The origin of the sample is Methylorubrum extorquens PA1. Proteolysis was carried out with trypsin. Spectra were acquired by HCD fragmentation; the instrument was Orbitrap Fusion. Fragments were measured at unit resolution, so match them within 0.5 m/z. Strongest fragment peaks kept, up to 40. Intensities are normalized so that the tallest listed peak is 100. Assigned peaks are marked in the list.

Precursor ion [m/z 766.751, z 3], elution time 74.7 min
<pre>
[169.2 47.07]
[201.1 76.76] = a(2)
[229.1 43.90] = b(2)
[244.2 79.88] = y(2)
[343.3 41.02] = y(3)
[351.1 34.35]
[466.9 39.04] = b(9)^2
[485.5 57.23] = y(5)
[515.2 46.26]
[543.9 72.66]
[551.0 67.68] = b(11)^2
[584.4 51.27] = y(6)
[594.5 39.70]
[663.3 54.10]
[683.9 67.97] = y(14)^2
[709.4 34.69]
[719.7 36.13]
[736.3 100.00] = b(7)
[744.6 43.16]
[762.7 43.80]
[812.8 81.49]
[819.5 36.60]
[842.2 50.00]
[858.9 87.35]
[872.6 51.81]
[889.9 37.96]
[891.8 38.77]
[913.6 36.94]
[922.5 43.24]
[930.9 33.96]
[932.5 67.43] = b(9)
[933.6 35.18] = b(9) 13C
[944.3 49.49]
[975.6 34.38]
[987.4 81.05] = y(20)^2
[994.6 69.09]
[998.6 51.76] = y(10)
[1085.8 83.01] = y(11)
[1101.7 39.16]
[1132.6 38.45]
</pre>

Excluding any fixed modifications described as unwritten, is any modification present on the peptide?
No, none.

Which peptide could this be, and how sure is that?
LDPTTHAPVPALSGEDLVAAVPK
Estimated probability: 99%

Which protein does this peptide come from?
Asparaginase (KEC54_24210, A0AAX3WD34), residues 44 to 66; number of other genes with the same peptide: 2.